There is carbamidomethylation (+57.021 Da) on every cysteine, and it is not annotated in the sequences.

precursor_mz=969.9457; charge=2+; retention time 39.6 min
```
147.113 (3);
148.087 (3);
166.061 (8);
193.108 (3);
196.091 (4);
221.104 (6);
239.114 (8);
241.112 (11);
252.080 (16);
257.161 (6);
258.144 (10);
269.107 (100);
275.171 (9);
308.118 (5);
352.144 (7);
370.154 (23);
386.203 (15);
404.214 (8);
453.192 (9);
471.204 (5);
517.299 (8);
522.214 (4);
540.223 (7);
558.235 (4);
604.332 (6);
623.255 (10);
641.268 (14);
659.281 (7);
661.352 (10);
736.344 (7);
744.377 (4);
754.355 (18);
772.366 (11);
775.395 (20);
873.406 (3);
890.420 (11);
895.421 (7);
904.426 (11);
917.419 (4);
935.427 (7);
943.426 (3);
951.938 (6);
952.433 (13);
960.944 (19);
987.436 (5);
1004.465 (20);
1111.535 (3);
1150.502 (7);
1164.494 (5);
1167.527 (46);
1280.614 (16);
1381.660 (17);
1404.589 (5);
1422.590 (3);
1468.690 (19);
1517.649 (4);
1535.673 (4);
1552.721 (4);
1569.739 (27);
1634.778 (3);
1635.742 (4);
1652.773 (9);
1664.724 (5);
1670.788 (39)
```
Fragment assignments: y1 +K at 147.11 | y2 +Q at 275.17 | y3 +E at 404.21 | y4 +I at 517.30 | y5 +S at 604.33 | y6 +G at 661.35 | y7 +N at 775.40 | y8 +D at 890.42 | y9 +N at 1004.47 | y10 +Y at 1167.53 | y11 +I at 1280.61 | y12 +T at 1381.66 | y13 +S at 1468.69 | y14 +T at 1569.74 | y15 +T at 1670.79 | y16 2+ +H at 904.43 | b2 +MH at 269.11 | b3 +T at 370.15 | b4 +T at 471.20 | b5 +S at 558.24 | b6 +T at 659.28 | b7 +I at 772.37 | b8 +Y at 935.43 | b10 +ND at 1164.49 | b13 +NGS at 1422.59 | b14 +I at 1535.67 | b15 +E at 1664.72 | y2-H2O at 257.16 | y2-NH3 at 258.14 | y3-H2O at 386.20 | y9-NH3 at 987.44 | y10-NH3 at 1150.50 | y14-NH3 at 1552.72 | y15-H2O at 1652.77 | y16-H2O 2+ at 895.42 | b3-H2O at 352.14 | b4-H2O at 453.19 | b5-H2O at 540.22 | b6-H2O at 641.27 | b7-H2O at 754.36 | b8-H2O at 917.42 | b13-H2O at 1404.59 | a2 at 241.11 | precursor-H2O 2+ at 960.94 | internal HT-H2O at 221.10 | internal HT at 239.11
Call: MHTTSTIYNDNGSIEQK - 99%
Elemental formula: C80H127N23O31S; Theoretical neutral mass: 1937.8789 Da; Precursor mass error: -1.1 ppm; Bonds covered: 16 of 16; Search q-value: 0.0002; Observed mass: 1937.877 Da; Stretches of unproven order: none

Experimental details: Material from Segatella baroniae B14 was analysed. Conditions of this sample: strain: B14; material: cells; medium: M2-B. The protease used was trypsin. MS instrument: Q Exactive HF | fragmentation: HCD.